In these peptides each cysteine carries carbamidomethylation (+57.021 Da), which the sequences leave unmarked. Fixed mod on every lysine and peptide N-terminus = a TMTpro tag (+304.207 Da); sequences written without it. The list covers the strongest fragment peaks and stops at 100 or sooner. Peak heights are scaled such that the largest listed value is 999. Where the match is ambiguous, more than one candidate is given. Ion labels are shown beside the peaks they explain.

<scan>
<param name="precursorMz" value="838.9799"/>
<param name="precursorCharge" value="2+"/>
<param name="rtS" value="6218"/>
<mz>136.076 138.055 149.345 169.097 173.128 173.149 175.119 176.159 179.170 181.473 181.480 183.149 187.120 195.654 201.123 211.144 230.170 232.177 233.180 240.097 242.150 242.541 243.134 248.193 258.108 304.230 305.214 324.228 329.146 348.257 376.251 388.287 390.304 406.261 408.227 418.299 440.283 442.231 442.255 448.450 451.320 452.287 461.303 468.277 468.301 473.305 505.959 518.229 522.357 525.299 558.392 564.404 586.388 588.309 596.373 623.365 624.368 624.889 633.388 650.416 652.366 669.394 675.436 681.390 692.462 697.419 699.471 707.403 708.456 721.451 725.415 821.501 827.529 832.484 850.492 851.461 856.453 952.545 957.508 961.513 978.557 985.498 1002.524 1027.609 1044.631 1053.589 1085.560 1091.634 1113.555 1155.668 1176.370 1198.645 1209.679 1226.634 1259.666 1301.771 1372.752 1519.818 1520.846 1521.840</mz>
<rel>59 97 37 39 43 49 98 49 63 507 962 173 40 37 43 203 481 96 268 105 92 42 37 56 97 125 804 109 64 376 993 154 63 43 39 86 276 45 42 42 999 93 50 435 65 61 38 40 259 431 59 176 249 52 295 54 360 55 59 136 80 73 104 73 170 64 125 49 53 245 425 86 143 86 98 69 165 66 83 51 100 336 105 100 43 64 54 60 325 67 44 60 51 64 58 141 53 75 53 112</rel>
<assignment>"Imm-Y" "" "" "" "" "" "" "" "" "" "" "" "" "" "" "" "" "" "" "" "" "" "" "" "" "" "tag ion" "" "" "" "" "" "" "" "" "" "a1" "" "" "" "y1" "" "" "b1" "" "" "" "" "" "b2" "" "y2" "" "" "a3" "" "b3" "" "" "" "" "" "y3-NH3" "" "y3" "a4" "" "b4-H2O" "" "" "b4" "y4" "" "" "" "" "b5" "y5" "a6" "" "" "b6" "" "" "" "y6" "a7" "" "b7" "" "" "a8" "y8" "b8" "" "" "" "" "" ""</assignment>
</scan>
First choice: YGVTMEQIK
ID confidence: 99%
Modifications: only the fixed ones
Elemental formula: C63[13C]14H127N13[15N]4O21S
Theoretical neutral mass: 1675.9464 Da
Error: -0.7 ppm
Explained intensity: 39%
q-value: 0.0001

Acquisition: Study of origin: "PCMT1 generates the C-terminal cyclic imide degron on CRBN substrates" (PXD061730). The study covers Homo sapiens and Mus musculus. Protein cleavage by trypsin. MS instrument: Orbitrap Eclipse | fragmentation: HCD.